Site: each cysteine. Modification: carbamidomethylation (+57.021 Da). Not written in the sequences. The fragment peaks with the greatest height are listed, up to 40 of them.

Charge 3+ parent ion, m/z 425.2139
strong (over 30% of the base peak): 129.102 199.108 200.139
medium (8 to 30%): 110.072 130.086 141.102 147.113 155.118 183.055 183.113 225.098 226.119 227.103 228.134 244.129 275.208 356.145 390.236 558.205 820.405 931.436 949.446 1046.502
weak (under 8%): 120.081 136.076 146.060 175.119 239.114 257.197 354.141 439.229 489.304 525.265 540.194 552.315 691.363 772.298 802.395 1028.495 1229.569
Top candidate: NIPEESDVDKK
P(correct): 0.99
PTMs: none; Formula: C53H88N14O22; Monoisotopic mass: 1272.6198 Da; Mass error: +0.1 ppm; Share of listed intensity explained: 69%; Bonds covered: 8 of 10
Annotated peaks: 129.102 is y1-18; 130.086 is y1-17; 147.113 is y1; 199.108 is int(PE-28); 200.139 is a2; 227.103 is int(PE); 228.134 is b2; 244.129 is int(DK); 257.197 is y2-18; 275.208 is y2; 356.145 is int(PEE); 390.236 is y3; 489.304 is y4; 558.205 is int(PEESD); 691.363 is y6; 802.395 is y7-18; 820.405 is y7; 931.436 is y8-18; 949.446 is y8; 1028.495 is y9-18; 1046.502 is y9

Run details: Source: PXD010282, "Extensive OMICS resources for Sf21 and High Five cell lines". The study's record names Spodoptera frugiperda and Trichoplusia ni. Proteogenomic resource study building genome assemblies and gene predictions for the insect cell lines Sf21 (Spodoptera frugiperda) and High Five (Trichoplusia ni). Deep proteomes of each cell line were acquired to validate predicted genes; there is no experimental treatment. Conditions of this sample: strain: Sf21; material: cells; extract: tryptic peptides, high pH reversed-phase prefractionated; method: MaxQuant Andromeda peak list, HCD FTMS. Proteins were cut into peptides with trypsin. Charge deconvolution was applied to those fragments whose charge was readable.